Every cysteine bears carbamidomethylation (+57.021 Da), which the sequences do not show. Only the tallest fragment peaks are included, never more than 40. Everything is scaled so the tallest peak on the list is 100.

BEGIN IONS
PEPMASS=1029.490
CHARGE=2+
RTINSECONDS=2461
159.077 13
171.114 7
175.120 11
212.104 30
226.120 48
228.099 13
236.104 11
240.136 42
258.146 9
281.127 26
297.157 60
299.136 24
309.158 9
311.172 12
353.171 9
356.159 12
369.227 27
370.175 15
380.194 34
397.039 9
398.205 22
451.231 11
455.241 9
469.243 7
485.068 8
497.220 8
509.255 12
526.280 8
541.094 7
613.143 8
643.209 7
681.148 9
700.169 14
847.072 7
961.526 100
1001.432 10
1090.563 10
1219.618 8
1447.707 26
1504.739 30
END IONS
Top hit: PQAWAGPMEEPPQAQAPPR
Estimated confidence: strong
Modified residues: none | Chemical formula: C91H136N26O27S | Monoisotopic mass: 2056.9789 Da | Share of listed intensity explained: 43% | Residues the ladder does not order: P1-Q2, W4-A5, P7-M8, P11-A16
Fragment annotation: 175.120 y1, 226.120 b2, 297.157 b3, 369.227 y3, 961.526 y9, 1090.563 y10, 1219.618 y11, 1447.707 y13, 1504.739 y14

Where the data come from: The sample under study is from Homo sapiens. Fragmentation was done with HCD.